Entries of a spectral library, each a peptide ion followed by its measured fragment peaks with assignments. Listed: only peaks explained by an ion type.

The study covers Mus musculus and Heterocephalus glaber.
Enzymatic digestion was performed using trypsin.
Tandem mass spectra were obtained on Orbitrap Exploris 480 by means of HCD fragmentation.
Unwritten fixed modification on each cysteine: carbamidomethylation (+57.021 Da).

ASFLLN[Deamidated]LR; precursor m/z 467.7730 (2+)
120.081(7157) immonium F
131.082(1027) a2
141.067(285) b2-H2O
159.077(815) b2
175.119(1047) y1
199.180(222) int LL-CO
201.124(283) int LN[Deamidated]-CO
227.177(120) int LL
229.119(256) int LN[Deamidated]
233.165(2108) int FL-CO
258.662(152) y4++
261.160(522) int FL
271.177(427) y2-NH3
288.138(2951) b3-H2O
288.203(9999) y2
306.146(569) b3
342.204(201) int LLN[Deamidated]
386.203(265) y3-NH3
391.237(133) a4
403.230(2002) y3
419.228(140) b4
489.272(144) int FLLN[Deamidated]
499.286(267) y4-NH3
516.314(6288) y4
629.399(4699) y5
776.469(3134) y6
Posterior probability: 0.99

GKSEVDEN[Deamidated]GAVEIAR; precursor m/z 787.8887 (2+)
175.120(923) y1
186.124(3340) b2
189.088(677) int SE-CO
217.083(1653) int SE
246.156(992) y2
255.146(1167) b3-H2O
273.155(1133) b3
359.242(1398) y3
402.199(1407) b4
473.274(1158) a5
488.284(1420) y4
501.267(1319) b5
587.347(920) y5
616.290(1310) b6
715.410(5615) y7
830.438(4533) y8
959.479(4455) y9
1074.504(9999) y10
1173.576(6049) y11
1302.616(2671) y12
Posterior probability: 0.99